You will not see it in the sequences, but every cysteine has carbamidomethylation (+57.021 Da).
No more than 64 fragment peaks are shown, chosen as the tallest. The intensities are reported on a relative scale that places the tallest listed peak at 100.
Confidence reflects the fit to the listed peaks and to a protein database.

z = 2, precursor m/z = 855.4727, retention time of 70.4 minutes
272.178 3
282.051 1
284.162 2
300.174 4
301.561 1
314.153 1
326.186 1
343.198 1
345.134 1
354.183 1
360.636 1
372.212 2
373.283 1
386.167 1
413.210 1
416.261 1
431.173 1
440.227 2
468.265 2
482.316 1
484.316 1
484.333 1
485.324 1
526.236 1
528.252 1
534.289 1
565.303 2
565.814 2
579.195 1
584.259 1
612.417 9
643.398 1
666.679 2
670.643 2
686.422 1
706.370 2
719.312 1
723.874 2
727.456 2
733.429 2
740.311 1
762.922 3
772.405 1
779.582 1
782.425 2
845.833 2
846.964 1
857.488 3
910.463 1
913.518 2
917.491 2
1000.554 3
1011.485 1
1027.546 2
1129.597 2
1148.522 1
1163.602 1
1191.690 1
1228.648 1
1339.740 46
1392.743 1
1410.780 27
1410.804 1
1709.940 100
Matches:
1. WLAPLESWDKRPLV | 99%
PTMs: none; Molecular formula: C82H124N20O20; Theoretical neutral mass: 1708.9301 Da; Error: +0.5 ppm; Matched intensity: 74%; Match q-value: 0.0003; Taxon: Chlamydomonas reinhardtii; Observed mass: 1708.931 Da; Order not shown by the fragments: W1-L2, R11-V14
Labelled peaks: 484.32 y4; 612.42 y5; 727.46 y6; 913.52 y7; 1000.55 y8; 1129.60 y9; 565.30 y9²⁺; 1339.74 y11; 1410.78 y12; 300.17 b2; 468.27 b4; 1392.74 y12-H2O; 272.18 a2; 846.96 precursor-NH3²⁺; 1709.94 precursor

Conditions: The origin of the sample is Chlamydomonas reinhardtii. The study asks how mitochondrial complex I, including the ferredoxin bridge and carbonic anhydrase domain, is assembled in Chlamydomonas reinhardtii, focusing on the assembly factor NDUFAF3. Mitochondria from a strain with C-terminally 3xFLAG-tagged NDUFAF3 were used for anti-FLAG immunoprecipitations, compared with wild-type mitochondria. Protein G immunoprecipitations with or without TYKY antibodies were also run, and interacting proteins were identified by mass spectrometry. Conditions of this sample: material: purified mitochondria; extract: immunoprecipitation eluate. enzyme=trypsin. The instrument was Q Exactive.